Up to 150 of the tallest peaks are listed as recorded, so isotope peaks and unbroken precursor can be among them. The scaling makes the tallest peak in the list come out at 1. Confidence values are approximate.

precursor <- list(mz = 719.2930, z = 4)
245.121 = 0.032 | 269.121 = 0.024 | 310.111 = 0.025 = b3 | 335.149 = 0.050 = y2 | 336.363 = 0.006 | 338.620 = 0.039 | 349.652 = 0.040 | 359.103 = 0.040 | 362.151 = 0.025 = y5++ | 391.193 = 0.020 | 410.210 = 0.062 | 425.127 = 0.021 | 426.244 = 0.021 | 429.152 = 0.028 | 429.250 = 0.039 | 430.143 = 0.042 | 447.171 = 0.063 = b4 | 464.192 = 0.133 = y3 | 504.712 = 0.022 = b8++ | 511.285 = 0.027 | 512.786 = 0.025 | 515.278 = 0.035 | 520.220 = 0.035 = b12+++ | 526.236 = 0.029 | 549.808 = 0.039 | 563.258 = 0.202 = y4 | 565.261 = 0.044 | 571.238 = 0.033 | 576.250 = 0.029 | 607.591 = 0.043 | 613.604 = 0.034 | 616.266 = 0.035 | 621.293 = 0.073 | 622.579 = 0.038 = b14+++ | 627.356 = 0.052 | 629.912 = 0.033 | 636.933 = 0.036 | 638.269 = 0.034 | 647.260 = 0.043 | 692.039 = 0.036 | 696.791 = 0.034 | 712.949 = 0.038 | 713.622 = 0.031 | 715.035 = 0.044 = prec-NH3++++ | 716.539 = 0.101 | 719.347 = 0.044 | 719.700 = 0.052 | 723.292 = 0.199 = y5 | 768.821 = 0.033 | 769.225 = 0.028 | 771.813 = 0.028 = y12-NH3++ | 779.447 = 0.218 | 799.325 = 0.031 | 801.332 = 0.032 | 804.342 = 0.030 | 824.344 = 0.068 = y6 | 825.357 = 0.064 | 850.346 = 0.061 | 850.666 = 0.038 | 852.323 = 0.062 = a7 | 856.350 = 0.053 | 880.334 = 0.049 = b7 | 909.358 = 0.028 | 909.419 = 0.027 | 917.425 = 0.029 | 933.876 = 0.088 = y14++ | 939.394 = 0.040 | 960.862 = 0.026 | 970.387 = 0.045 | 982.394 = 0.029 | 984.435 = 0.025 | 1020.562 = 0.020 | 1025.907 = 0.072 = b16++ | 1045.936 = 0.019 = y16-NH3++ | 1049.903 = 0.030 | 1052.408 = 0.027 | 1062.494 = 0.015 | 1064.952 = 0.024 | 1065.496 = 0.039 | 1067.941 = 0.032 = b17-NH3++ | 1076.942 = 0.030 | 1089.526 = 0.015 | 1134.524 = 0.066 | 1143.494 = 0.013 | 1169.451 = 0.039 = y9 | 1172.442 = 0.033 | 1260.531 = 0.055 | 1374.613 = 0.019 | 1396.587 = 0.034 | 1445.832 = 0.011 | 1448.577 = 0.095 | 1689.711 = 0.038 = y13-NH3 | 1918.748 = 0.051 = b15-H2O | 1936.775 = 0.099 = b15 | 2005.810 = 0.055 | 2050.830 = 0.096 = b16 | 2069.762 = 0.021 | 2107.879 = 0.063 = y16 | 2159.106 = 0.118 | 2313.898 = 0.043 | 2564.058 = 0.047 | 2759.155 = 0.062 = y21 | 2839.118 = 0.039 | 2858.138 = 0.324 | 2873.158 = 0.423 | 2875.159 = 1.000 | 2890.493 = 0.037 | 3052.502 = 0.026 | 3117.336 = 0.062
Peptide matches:
#1 DGHHC(+57.02)C(+57.02)LKC(+57.02)FDKFC(+57.02)ANTC(+57.02)VEC(+57.02)R (confidence 99%)
Mods: carbamidomethylation on C5, carbamidomethylation on C6, carbamidomethylation on C9, carbamidomethylation on C14, carbamidomethylation on C18 and carbamidomethylation on C21
Chemical formula: C115H176N38O37S6
Calculated mass: 2873.1383 Da
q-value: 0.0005
Organism: Homo sapiens
Neutral mass: 2873.143 Da
Order not fixed by the main ion series: G2-H3, C9-K12, C21-R22

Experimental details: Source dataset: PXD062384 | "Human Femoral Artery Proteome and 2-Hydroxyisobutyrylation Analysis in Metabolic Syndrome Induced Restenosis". Sample origin: Homo sapiens. The protein sample was treated with trypsin for digestion. These spectra were measured on timsTOF Pro. Peaks come from MaxQuant's processed lists, in which most multiply charged fragments are given as 1+.